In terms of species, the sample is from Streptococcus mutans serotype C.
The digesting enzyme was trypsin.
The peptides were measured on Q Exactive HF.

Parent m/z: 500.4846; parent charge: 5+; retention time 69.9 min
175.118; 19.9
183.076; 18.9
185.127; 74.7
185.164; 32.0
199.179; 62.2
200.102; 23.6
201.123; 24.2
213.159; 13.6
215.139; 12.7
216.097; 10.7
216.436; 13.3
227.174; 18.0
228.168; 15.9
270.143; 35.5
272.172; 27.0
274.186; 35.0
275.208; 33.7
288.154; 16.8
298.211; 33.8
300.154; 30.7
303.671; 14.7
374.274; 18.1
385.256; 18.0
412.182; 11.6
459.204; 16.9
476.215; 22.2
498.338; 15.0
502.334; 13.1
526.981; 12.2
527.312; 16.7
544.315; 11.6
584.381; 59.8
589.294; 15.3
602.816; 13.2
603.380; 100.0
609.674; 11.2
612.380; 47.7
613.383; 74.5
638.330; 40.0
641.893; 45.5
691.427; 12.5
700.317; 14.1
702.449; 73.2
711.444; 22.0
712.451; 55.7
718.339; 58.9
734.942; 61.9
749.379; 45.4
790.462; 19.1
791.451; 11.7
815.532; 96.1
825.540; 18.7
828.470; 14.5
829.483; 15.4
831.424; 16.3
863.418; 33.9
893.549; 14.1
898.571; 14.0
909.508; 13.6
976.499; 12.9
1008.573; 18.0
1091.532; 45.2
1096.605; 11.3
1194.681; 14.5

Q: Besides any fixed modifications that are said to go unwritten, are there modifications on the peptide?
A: No modification to report.

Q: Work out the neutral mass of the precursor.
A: In daltons, 2497.387, from (m/z − 1.00728) × 5.

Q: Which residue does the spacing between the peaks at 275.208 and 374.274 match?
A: Gap: 99.066 | Match: valine (V) | Residue mass: 99.068

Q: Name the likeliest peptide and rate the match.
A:
  MKTDIEIAQSVDLRPITNVVKK (0.99)

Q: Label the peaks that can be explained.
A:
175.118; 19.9 ?
183.076; 18.9 ?
185.127; 74.7 ?
185.164; 32.0 ?
199.179; 62.2 ?
200.102; 23.6 ?
201.123; 24.2 ?
213.159; 13.6 ?
215.139; 12.7 ?
216.097; 10.7 ?
216.436; 13.3 ?
227.174; 18.0 ?
228.168; 15.9 ?
270.143; 35.5 ?
272.172; 27.0 ?
274.186; 35.0 ?
275.208; 33.7 y2
288.154; 16.8 ?
298.211; 33.8 ?
300.154; 30.7 ?
303.671; 14.7 ?
374.274; 18.1 y3
385.256; 18.0 ?
412.182; 11.6 ?
459.204; 16.9 internal TDIE
476.215; 22.2 b4
498.338; 15.0 ?
502.334; 13.1 ?
526.981; 12.2 ?
527.312; 16.7 ?
544.315; 11.6 ?
584.381; 59.8 y10^2
589.294; 15.3 b5
602.816; 13.2 ?
603.380; 100.0 ?
609.674; 11.2 ?
612.380; 47.7 ?
613.383; 74.5 ?
638.330; 40.0 ?
641.893; 45.5 y11^2
691.427; 12.5 y12^2
700.317; 14.1 ?
702.449; 73.2 ?
711.444; 22.0 ?
712.451; 55.7 ?
718.339; 58.9 b6
734.942; 61.9 y13^2
749.379; 45.4 ?
790.462; 19.1 y14-NH3^2
791.451; 11.7 ?
815.532; 96.1 ?
825.540; 18.7 ?
828.470; 14.5 ?
829.483; 15.4 ?
831.424; 16.3 b7
863.418; 33.9 ?
893.549; 14.1 ?
898.571; 14.0 y8
909.508; 13.6 ?
976.499; 12.9 ?
1008.573; 18.0 ?
1091.532; 45.2 ?
1096.605; 11.3 ?
1194.681; 14.5 ?